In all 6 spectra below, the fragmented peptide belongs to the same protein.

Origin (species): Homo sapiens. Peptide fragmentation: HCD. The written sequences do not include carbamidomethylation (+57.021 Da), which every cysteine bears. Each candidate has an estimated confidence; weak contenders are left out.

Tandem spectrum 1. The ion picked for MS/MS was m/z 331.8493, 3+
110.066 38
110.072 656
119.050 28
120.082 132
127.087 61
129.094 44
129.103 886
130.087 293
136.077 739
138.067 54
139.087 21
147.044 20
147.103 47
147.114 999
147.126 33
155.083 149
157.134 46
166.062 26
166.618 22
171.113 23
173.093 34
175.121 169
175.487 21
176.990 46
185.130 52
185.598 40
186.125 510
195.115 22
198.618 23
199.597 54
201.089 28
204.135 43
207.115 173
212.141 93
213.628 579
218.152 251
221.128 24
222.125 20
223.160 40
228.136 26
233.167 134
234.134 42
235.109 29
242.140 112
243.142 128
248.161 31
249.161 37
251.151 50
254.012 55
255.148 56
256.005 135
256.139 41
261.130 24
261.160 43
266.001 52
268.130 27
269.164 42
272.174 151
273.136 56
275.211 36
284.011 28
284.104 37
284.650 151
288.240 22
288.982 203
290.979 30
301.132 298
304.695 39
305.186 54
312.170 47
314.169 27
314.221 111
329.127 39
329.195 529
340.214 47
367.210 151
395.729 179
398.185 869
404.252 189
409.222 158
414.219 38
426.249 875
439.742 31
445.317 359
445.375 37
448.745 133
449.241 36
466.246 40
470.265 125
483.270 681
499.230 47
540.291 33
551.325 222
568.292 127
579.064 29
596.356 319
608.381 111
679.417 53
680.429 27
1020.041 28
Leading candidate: PYHLGPGPR (0.99)
Fragment ions:
imm H: 110.07
GP-CO internal: 127.09
imm Y: 136.08
GP internal: 155.08
LG internal: 171.11
y1: 175.12
b3++: 199.60
y4++: 213.63
y5++: 242.14
HL internal: 251.15
y2-NH3: 255.15
b4++: 256.14
y2: 272.17
YH-CO internal: 273.14
b5++: 284.65
YH internal: 301.13
y3-NH3: 312.17
y3: 329.20
y7++: 367.21
b3: 398.19
y4-NH3: 409.22
YHL internal: 414.22
y4: 426.25
y8++: 448.75
y5-NH3: 466.25
y5: 483.27
b5: 568.29
y6: 596.36

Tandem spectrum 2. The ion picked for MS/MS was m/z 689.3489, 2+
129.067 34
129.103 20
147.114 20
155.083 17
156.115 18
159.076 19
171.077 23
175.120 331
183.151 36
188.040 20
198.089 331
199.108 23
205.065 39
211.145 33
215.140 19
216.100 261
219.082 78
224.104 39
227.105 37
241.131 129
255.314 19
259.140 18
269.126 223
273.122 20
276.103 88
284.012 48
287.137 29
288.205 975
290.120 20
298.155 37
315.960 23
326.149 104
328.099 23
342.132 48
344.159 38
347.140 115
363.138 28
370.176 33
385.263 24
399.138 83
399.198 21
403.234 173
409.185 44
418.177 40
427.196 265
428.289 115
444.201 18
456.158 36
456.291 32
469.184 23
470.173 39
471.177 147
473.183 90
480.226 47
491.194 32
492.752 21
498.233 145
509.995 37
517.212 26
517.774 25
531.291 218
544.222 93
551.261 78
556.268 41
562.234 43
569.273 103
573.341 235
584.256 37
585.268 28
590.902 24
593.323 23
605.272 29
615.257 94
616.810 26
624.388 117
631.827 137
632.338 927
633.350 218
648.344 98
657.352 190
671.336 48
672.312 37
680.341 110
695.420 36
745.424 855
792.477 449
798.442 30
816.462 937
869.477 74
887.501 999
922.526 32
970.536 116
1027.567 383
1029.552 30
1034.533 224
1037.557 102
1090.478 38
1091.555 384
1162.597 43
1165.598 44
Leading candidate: AGSAGM[Oxidation]AALTQDIR (0.99)
Fragment ions:
b2: 129.07
SA internal: 159.08
y1: 175.12
b3-H2O: 198.09
GM[Oxidation] internal: 205.07
LT internal: 215.14
b3: 216.10
M[Oxidation]A internal: 219.08
a4: 259.14
b4-H2O: 269.13
GSAG internal: 273.12
AGM[Oxidation] internal: 276.10
b4: 287.14
y2: 288.21
M[Oxidation]AA internal: 290.12
b5-H2O: 326.15
b5: 344.16
AGM[Oxidation]A internal: 347.14
SAGM[Oxidation] internal: 363.14
y3: 403.23
b6-CH4SO: 427.20
b6-H2O: 473.18
b6: 491.19
b7-CH4SO: 498.23
y9++: 517.77
y4: 531.29
b7-H2O: 544.22
b7: 562.23
b8-CH4SO: 569.27
b8-H2O: 615.26
y12-NH3++: 616.81
y5: 632.34
parent-CH4SO++: 657.35
parent-H2O++: 680.34
y6: 745.42
y7: 816.46
y8: 887.50
y9-CH4SO: 970.54
y10-CH4SO: 1027.57
y9: 1034.53
y10: 1091.56
y11: 1162.60

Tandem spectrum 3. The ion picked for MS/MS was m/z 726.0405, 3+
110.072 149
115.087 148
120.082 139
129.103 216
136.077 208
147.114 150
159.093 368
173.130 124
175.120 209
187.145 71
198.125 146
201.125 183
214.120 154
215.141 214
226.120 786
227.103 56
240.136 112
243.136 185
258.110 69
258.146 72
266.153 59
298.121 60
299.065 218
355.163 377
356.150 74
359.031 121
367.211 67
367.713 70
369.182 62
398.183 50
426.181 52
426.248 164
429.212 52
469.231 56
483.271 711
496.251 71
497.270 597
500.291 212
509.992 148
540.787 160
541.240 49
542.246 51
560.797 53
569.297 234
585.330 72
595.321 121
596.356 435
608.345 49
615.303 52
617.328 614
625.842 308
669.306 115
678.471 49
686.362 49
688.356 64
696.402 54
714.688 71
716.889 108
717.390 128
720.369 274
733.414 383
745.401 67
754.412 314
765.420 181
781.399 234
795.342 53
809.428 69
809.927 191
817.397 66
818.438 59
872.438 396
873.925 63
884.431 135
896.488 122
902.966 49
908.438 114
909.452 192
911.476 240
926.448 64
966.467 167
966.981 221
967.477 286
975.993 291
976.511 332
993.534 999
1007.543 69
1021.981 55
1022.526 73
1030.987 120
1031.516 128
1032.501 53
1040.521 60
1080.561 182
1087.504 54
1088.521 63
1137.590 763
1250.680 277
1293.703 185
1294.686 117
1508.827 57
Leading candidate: PQEWQGSLLGSPYHLGPGPR (0.99)
Fragment ions:
imm H: 110.07
imm Y: 136.08
imm W: 159.09
SL-CO internal: 173.13
y1: 175.12
a2: 198.13
SL internal: 201.13
b2: 226.12
GSL-H2O internal: 240.14
QE internal: 258.11
GSL internal: 258.15
b3: 355.16
y7++: 367.21
PYH internal: 398.18
y4: 426.25
y5: 483.27
y9++: 497.27
y10++: 540.79
b4: 541.24
y11++: 569.30
y6: 596.36
y12-NH3++: 617.33
y12++: 625.84
b5: 669.31
y14-H2O++: 716.89
y14-NH3++: 717.39
parent-NH3+++: 720.37
y7: 733.41
y15-H2O++: 745.40
y15++: 754.41
b7-H2O: 795.34
y16-H2O++: 809.43
y16-NH3++: 809.93
y16++: 818.44
y8: 896.49
y17-NH3++: 902.97
b8-H2O: 908.44
y17++: 911.48
b8: 926.45
y18-NH3++: 967.48
y18++: 975.99
y9-NH3: 976.51
y9: 993.53
y19-NH3++: 1031.52
y10: 1080.56
y11: 1137.59
y12: 1250.68

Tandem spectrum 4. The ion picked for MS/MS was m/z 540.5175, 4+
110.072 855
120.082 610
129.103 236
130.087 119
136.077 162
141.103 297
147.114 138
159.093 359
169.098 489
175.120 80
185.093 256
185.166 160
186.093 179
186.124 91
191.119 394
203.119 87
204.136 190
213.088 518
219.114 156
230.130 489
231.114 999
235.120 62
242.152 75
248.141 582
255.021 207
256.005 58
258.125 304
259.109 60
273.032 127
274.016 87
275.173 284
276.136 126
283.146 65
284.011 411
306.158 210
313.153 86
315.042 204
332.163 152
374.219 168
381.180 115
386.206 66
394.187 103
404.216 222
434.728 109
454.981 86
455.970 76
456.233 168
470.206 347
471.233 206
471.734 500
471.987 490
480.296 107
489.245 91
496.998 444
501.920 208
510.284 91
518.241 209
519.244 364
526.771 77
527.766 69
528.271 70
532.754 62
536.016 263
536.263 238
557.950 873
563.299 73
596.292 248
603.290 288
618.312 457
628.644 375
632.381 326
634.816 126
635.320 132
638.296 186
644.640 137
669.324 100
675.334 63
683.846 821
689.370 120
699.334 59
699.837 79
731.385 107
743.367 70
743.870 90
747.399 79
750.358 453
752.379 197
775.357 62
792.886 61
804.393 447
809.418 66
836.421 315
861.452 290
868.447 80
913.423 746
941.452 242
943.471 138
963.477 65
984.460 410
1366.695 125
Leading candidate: QFPDPAHPNTLHWVDEAGK (0.99)
Fragment ions:
imm H: 110.07
imm F: 120.08
y1-H2O: 129.10
y1-NH3: 130.09
PA-CO internal: 141.10
y1: 147.11
imm W: 159.09
PA internal: 169.10
PD-CO internal: 185.09
y2-H2O: 186.12
y2: 204.14
PD internal: 213.09
HP internal: 235.12
a2: 248.14
b2-H2O: 258.13
b2-NH3: 259.11
y3: 275.17
b2: 276.14
PAH internal: 306.16
PNT internal: 313.15
PDPA internal: 381.18
y4-H2O: 386.21
y7-NH3++: 394.19
y4: 404.22
y12+++: 456.23
b4-H2O: 470.21
y8++: 471.23
y17++++: 471.73
y17++++ isotope: 471.99
y13+++: 501.92
PDPAH internal: 518.24
y5: 519.24
parent-H2O++++: 536.02
parent-NH3++++: 536.26
y15+++: 557.95
PNTLH internal: 563.30
y16+++: 596.29
y6: 618.31
y17+++: 628.64
y11++: 635.32
b6-H2O: 638.30
b12-H2O++: 669.32
y12-NH3++: 675.33
y12++: 683.85
y13-H2O++: 743.37
y13-H2O++ isotope: 743.87
y13++: 752.38
b7-H2O: 775.36
y7: 804.39
y15++: 836.42
y8: 941.45
y12: 1366.70

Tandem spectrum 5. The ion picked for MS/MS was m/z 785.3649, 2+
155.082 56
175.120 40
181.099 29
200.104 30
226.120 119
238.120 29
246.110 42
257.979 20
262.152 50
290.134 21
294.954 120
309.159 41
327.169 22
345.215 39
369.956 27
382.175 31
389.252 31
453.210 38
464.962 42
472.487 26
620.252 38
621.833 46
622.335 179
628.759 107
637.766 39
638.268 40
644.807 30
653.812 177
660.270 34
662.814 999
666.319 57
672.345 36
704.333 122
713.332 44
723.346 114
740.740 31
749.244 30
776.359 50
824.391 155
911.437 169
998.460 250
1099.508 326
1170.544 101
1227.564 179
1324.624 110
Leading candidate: SGTPGATSSTGFQESR (0.99)
Fragment ions:
PG internal: 155.08
y1: 175.12
PGA internal: 226.12
b3: 246.11
y2: 262.15
TPGA internal: 327.17
b5-H2O: 382.18
b6-H2O: 453.21
y13-H2O++: 653.81
y13++: 662.81
y5: 666.32
y14-H2O++: 704.33
y14++: 713.33
y6: 723.35
parent-H2O++: 776.36
y7: 824.39
y9: 998.46
y10: 1099.51
y11: 1170.54
y12: 1227.56
y13: 1324.62

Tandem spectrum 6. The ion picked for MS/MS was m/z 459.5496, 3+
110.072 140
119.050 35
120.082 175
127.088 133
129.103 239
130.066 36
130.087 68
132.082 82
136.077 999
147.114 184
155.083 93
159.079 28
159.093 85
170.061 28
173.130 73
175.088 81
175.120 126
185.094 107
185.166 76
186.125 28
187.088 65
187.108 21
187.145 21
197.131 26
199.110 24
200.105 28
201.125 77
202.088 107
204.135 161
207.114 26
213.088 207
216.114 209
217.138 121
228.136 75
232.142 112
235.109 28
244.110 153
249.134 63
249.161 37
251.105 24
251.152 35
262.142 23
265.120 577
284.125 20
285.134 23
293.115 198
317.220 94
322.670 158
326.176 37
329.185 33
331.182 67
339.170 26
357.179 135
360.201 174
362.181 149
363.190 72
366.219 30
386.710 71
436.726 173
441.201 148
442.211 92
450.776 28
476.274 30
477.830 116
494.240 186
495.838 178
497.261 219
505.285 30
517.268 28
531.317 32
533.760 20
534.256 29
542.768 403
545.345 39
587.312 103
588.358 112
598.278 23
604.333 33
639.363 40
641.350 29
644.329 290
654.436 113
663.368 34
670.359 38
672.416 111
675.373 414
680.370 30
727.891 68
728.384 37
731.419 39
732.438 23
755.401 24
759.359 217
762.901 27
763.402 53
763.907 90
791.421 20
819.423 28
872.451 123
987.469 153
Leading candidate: YEPDLDFHQGR (0.99)
Fragment ions:
imm H: 110.07
imm F: 120.08
imm Y: 136.08
y1: 175.12
PD-CO internal: 185.09
PD internal: 213.09
y2: 232.14
y4++: 249.13
a2: 265.12
b2: 293.12
y5++: 322.67
PDL internal: 326.18
y3: 360.20
y9+++: 362.18
y7++: 436.73
PDLD internal: 441.20
y8++: 494.24
y4: 497.26
y9-H2O++: 533.76
y9-NH3++: 534.26
y9++: 542.77
y10-H2O++: 598.28
y5: 644.33
y6: 759.36
y7: 872.45
y8: 987.47

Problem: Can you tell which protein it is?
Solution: Transferrin receptor protein 2 (TFR2, Q9UP52).

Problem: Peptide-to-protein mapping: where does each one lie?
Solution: YEPDLDFHQGR (124-134), AGSAGMAALTQDIR (167-180), QFPDPAHPNTLHWVDEAGK (201-219), PQEWQGSLLGSPYHLGPGPR (377-396), PYHLGPGPR (388-396), SGTPGATSSTGFQESR (756-771).

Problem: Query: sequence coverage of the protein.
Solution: covered=80; length=801 residues; coverage=10%